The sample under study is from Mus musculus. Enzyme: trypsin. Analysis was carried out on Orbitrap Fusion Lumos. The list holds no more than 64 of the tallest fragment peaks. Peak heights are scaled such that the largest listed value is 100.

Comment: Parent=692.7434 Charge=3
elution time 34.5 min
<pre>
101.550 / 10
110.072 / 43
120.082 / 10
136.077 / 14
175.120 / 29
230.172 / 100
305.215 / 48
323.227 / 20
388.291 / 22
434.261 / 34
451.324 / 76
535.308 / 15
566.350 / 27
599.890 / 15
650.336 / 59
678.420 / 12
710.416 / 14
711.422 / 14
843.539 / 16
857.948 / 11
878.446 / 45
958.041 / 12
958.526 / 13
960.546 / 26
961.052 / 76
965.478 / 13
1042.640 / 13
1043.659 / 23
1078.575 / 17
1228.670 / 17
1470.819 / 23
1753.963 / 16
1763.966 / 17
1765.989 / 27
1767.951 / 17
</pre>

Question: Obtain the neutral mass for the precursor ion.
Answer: Neutral mass: 2075.208 Da; formula: (m/z − 1.00728) × 3.

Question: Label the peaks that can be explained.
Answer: y1 (451.324); b3 (650.336); whole tag (305.215); b5 (878.446); b1 (434.261); y2 (566.350); b7 (1078.575); b2 (535.308); y5++ (599.890); b6 (965.478)

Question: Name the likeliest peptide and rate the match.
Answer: [TMTpro]-ETDLDSLK[TMTpro]DK[TMTpro]
Chance of being right: 99%

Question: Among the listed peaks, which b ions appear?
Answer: b1, b2, b3, b5, b6 and b7.

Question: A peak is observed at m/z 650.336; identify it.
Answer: m/z 650.336 represents b3, namely the first 3 residues (ETD), charge 1+.

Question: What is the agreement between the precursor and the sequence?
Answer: Theoretical m/z = 692.7383, thus error = +7.3 ppm.